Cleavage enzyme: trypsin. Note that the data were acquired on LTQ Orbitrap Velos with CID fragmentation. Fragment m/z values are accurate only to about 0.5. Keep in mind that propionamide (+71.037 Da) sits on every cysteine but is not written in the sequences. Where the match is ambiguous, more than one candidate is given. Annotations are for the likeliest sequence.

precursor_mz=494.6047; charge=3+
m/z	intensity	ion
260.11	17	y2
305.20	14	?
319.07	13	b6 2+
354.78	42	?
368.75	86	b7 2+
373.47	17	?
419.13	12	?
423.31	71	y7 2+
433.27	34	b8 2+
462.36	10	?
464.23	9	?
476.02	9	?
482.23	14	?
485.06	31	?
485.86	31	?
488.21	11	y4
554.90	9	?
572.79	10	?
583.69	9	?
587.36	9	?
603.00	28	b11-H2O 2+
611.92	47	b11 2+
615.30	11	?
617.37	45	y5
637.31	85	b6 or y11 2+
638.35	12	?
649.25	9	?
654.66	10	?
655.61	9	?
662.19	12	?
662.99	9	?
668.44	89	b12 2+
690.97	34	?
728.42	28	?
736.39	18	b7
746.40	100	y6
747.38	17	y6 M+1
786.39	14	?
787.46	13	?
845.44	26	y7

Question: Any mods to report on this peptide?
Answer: No modifications to list.

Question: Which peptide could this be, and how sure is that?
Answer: AHAPIFVEEEVIK, 99%

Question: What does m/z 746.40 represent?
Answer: The peak at m/z 746.40 belongs to y6, i.e. the last 6 residues (EEEVIK), charge 1+.

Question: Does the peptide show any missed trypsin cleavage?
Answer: No.

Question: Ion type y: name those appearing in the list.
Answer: y2, y4, y5, y6 and y7.

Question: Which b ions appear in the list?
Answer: b6, b7, b8, b11 and b12.